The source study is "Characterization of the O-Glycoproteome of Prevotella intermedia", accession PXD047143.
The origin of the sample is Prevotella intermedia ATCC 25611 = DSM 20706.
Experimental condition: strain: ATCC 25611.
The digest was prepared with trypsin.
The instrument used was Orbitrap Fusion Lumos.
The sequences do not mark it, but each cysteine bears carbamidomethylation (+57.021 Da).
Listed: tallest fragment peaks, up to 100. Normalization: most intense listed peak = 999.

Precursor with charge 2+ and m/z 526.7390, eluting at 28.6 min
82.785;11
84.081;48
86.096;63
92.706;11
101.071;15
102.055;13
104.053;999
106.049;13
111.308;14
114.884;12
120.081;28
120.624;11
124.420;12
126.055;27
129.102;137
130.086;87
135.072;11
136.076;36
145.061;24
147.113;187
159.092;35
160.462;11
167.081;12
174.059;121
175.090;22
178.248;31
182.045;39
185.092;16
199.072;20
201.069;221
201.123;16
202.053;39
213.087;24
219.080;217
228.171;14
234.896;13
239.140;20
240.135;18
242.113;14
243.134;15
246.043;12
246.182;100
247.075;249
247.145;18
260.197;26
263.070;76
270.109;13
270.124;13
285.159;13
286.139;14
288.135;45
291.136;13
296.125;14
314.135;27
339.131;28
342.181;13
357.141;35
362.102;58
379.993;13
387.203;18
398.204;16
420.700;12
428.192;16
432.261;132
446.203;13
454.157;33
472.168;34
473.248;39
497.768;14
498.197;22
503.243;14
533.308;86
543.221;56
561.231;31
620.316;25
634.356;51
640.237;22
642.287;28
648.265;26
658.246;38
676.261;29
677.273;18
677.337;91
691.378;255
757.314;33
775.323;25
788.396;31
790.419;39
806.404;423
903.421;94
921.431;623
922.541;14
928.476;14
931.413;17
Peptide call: MDDGTTWVK
Assignment confidence: 99%
Modified residues: none | Formula: C45H69N11O16S | Monoisotopic mass: 1051.4644 Da | Precursor mass error: -0.9 ppm | Bond coverage: 8 of 8 | Measured neutral mass: 1051.463 Da
Interpreted peaks: M immonium 104.053, y8 921.431, y7 806.404, y6 691.378, b2 247.075, a2 219.080, y1 147.113, y1-H2O 129.102, y3 432.261, y2 246.182, y8-H2O 903.421, y1-NH3 130.086, y4 533.308, b3 362.102, y5 634.356, K-NH3 immonium 84.081, int(TW) 288.135, W immonium 159.092, y7-H2O 788.396, int(TWV) 387.203, y2-H2O 228.171, int(GTTW) 446.203, int(TW-H2O) 270.124